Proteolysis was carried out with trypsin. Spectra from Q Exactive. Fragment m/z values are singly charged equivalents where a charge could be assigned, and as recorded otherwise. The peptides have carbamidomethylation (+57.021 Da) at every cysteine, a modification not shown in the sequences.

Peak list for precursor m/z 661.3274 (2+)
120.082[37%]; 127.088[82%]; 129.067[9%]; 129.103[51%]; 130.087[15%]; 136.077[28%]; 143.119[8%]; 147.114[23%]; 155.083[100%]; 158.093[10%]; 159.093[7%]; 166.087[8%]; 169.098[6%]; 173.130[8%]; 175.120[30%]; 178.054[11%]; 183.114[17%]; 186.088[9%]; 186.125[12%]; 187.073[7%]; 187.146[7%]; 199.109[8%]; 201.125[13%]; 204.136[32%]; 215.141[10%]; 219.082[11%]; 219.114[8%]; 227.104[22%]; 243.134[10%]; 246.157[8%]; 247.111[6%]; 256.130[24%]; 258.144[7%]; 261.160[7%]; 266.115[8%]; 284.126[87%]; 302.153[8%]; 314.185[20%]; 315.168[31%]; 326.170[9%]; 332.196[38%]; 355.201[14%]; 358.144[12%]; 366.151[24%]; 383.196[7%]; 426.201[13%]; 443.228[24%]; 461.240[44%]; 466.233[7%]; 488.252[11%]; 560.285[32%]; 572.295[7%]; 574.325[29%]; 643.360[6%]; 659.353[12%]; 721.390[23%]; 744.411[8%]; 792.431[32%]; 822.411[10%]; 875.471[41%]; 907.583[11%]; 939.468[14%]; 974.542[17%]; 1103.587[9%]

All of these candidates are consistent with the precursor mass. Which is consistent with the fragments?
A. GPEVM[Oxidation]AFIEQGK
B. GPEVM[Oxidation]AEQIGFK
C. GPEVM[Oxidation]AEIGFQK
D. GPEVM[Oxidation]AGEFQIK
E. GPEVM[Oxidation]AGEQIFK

GPEVM[Oxidation]AFIEQGK (A).

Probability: 99%
Fragment annotation:
  120.082 immonium F
  127.088 a2+
  129.103 y1-H2O+
  130.087 y1-NH3+
  147.114 y1+
  155.083 b2+
  158.093 int. QG-CO
  186.088 int. QG
  186.125 y2-H2O+
  199.109 int. PE-CO
  204.136 y2+
  215.141 int. IE-CO
  219.082 int. M[Oxidation]A
  219.114 int. AF
  227.104 int. PE
  243.134 int. IE
  247.111 int. VM[Oxidation]
  256.130 a3+
  261.160 int. FI
  266.115 b3-H2O+
  284.126 b3+
  314.185 y3-H2O+
  315.168 y3-NH3+
  332.196 y3+
  355.201 a4+
  366.151 int. M[Oxidation]AF
  383.196 b4+
  443.228 y4-H2O+
  461.240 y4+
  466.233 b5-CH4SO+
  574.325 y5+
  721.390 y6+
  792.431 y7+
  875.471 y8-CH4SO+
  939.468 y8+
  974.542 y9-CH4SO+
  1103.587 y10-CH4SO+